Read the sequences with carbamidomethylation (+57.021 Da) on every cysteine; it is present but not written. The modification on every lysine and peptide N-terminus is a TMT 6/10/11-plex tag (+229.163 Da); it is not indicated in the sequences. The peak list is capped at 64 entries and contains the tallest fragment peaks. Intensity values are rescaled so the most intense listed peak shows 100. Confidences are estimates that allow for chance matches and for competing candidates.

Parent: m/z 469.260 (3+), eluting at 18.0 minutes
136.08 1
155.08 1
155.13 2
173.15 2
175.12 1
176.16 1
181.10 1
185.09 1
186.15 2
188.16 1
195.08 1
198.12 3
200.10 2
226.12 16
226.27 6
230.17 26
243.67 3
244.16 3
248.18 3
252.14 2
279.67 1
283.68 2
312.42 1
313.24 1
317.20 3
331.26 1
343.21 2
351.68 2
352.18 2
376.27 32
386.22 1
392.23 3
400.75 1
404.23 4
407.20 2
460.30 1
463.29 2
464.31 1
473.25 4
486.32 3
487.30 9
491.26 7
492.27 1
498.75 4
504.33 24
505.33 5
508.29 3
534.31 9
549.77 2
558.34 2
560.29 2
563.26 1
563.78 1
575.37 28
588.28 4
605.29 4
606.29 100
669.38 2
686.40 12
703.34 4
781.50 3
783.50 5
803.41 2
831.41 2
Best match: SSSDPQAQK
Probability correct: 99%
Mods: only the fixed ones
Formula: C53[13C]8H102N14[15N]2O21
Monoisotopic mass: 1404.7615 Da
Share of listed intensity explained: 77%
Backbone bonds with an ion: 8 of 8
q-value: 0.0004
Protein: Heat shock 70 kDa protein 14 (HSPA14, Q0VDF9)
Order not shown by the fragments: none
Annotated peaks: 376.27: y1; 504.33: y2; 575.37: y3; 317.20: b1; 404.23: b2; 491.26: b3; 606.29: b4; 703.34: b5; 831.41: b6; 486.32: y2-H2O; 487.30: y2-NH3; 244.16: y2-NH3^2; 558.34: y3-NH3; 279.67: y3-NH3^2; 686.40: y4-NH3; 392.23: y5-NH3^2; 386.22: b2-H2O; 473.25: b3-H2O; 588.28: b4-H2O; 803.41: a6; 198.12: internal PQ-CO; 200.10: internal QA; 226.12: internal PQ; 230.17: tag ion

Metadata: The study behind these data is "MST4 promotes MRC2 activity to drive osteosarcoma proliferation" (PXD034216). The sample originates from Homo sapiens. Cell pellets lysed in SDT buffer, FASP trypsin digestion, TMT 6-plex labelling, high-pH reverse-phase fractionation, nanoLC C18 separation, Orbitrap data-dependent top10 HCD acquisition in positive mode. Sample conditions: strain: SaOS-2; material: osteosarcoma cells; tmt mix: MST4 overexpression and empty vector control, three replicates each. The protein sample was treated with trypsin for digestion. Measured on Orbitrap Fusion (HCD).